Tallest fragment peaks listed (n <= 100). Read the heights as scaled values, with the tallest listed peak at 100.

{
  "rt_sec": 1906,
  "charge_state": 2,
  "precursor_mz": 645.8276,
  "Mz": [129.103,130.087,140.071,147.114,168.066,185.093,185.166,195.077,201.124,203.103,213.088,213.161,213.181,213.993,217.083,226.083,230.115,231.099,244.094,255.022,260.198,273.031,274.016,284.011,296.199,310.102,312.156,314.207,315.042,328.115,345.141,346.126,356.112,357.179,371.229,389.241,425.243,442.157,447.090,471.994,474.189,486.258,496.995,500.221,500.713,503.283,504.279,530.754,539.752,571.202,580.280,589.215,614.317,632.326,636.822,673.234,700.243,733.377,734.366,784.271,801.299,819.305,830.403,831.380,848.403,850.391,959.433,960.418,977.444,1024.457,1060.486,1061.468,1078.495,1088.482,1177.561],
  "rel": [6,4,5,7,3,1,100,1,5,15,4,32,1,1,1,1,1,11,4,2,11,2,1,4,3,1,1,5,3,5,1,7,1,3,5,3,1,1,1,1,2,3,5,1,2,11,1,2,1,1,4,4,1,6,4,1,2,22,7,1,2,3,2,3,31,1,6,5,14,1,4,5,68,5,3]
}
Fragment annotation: y1-H2O (129.103); y1-NH3 (130.087); y1 (147.114); a2 (185.166); internal VT (201.124); internal TQ[+0.9840]-CO (203.103); internal TQ[+0.9840]-H2O (213.088); b2 (213.161); internal DT (217.083); internal EN-H2O (226.083); internal TQ[+0.9840] (231.099); internal EN (244.094); y2 (260.198); b3-H2O (296.199); b3 (314.207); internal TQ[+0.9840]D-H2O (328.115); internal TEN (345.141); internal TQ[+0.9840]D (346.126); internal NEL (357.179); y3-H2O (371.229); y3 (389.241); b4-H2O (425.243); y4-NH3 (486.258); y4 (503.283); y9²⁺ (539.752); y10-H2O²⁺ (580.280); y5-H2O (614.317); y5 (632.326); p-H2O²⁺ (636.822); y6 (733.377); y7-NH3 (831.380); y7 (848.403); y8-H2O (959.433); y8-NH3 (960.418); y8 (977.444); y9-H2O (1060.486); y9-NH3 (1061.468); y9 (1078.495); y10 (1177.561)
Best match: LVTQ[+0.9840]DTENELK
How sure: confident
Not ruled out: nothing close
Elemental formula: C54H91N13O23 | Calculated mass: 1289.6351 Da | Matched intensity: 85% | Backbone bonds with an ion: 10 of 10 | Observed mass: 1289.641 Da | Order not fixed by the main ion series: none

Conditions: The sample was sourced from Homo sapiens. The protease here was trypsin. Note that fragmentation was by HCD.